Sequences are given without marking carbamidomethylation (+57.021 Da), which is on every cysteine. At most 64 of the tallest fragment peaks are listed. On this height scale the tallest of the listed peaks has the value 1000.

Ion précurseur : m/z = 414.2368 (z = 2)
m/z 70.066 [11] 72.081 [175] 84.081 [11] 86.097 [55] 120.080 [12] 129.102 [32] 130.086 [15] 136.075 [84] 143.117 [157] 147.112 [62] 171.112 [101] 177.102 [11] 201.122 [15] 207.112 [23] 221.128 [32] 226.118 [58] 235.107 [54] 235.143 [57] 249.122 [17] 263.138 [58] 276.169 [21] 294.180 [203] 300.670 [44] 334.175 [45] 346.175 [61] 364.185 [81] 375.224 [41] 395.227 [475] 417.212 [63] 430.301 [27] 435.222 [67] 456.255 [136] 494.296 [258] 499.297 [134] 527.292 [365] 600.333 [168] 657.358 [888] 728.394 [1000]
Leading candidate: VAYVTFK
Chance of being right: 99%
Alternatives: nothing close
Monoisotopic mass: 826.4589 Da
Precursor error: +0.2 ppm
Backbone bonds with an ion: 6 of 6
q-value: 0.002
Observed mass: 826.459 Da
Cleavage: one end was not made by the enzyme
Order taken from the database: none
What each peak is: 147.112 y1, 294.180 y2, 395.227 y3, 494.296 y4, 657.358 y5, 728.394 y6, 171.112 b2, 334.175 b3, 129.102 y1-H2O, 130.086 y1-NH3, 276.169 y2-H2O, 143.117 a2, 201.122 int. VT, 207.112 int. AY-CO, 221.128 int. TF-CO, 235.107 int. AY, 235.143 int. YV-CO, 249.122 int. TF, 263.138 int. YV, 346.175 int. YVT-H2O, 364.185 int. YVT, 435.222 int. AYVT, 72.081 imm V, 84.081 imm K-NH3, 120.080 imm F, 136.075 imm Y

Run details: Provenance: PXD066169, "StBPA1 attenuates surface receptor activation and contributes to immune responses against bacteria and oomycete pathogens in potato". organism=Solanum tuberosum. Conditions of this sample: material: recombinant protein (GST-StBPA) in vitro kinase reaction; treatment: MBP-StBAK1 kinase domain. Peptides were generated by digestion with trypsin. Acquired on Q Exactive.